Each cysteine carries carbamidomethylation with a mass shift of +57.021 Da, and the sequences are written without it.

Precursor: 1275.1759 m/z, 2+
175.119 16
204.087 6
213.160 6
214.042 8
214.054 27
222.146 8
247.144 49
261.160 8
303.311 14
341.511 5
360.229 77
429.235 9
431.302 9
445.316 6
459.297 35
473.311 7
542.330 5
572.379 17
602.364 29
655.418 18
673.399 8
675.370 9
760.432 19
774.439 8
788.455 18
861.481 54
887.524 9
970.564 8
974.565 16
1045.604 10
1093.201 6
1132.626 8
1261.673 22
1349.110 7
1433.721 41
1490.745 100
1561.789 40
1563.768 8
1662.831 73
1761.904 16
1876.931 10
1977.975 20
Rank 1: VFIVLTDVTAGGN(+0.98)ESAITSAGASLVR [high]
Mods: deamidation on N13 | Formula: C111H185N29O39 | Explained intensity: 86% | From protein: Hemicentin-1 (HMCN1, A0A2B4SKM3) | Position in protein: 745-770 | Order taken from the database: V1-F2, T6-D7, G12-N13, G21-V25
Interpreted peaks: 175.119: y1 +R, 602.364: y6, 673.399: y7 +A, 760.432: y8 +S, 861.481: y9 +T, 974.565: y10 +I, 1045.604: y11 +A, 1132.626: y12 +S, 1261.673: y13 +E, 1433.721: y15 +GN(+0.98), 1490.745: y16 +G, 1561.789: y17 +A, 1662.831: y18 +T, 1761.904: y19 +V, 1977.975: y21 +TD, 247.144: b2 +VF, 360.229: b3 +I, 459.297: b4 +V, 572.379: b5 +L, 788.455: b7 +TD, 887.524: b8 +V, 655.418: b6-H2O, 970.564: b9-H2O, 431.302: a4, 213.160: int. IV, 261.160: int. FI, 429.235: int. VLTD, 473.311: int. FIVL

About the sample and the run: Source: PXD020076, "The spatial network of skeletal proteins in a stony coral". This one is from Stylophora pistillata. The sample was digested using trypsin. Data were collected on Q Exactive HF.